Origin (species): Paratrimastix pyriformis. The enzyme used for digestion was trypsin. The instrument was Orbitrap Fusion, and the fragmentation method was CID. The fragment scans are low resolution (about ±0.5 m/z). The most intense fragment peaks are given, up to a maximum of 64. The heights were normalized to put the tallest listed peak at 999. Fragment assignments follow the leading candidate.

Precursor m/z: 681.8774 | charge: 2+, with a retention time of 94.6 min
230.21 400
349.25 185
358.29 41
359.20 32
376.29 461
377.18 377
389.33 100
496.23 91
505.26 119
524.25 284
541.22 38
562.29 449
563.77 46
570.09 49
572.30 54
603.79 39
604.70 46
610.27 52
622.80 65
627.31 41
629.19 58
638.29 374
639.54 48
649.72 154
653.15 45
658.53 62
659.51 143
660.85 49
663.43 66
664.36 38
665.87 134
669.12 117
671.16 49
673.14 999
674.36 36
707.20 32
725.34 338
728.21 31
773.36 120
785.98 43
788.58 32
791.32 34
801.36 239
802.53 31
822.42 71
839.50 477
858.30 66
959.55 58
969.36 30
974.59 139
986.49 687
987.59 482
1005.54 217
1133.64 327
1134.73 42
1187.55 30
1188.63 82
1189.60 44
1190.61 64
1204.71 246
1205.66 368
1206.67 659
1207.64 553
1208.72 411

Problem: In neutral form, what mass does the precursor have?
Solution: 1361.740 Da. Working: subtract the proton mass 1.00728 from the m/z, then multiply by 2.

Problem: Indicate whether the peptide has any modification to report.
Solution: Yes (a TMT 6/10/11-plex tag on the N-terminus and a TMT 6/10/11-plex tag on K7).

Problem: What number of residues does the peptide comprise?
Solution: A total of 7 residues.

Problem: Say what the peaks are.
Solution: 376.29 (y1), 505.26 (y2), 562.29 (y3), 725.34 (y4), 839.50 (y5), 986.49 (y6), 524.25 (b2), 638.29 (b3), 801.36 (b4), 858.30 (b5), 358.29 (y1-H2O), 822.42 (y5-NH3), 349.25 (a1), 496.23 (a2), 610.27 (a3), 773.36 (a4), 673.14 (parent-H2O^2+), 802.53 (b4 13C), 987.59 (y6 13C)

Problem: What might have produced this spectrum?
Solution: (+229.16)-FFNYGEK(+229.16) (confidence 99%)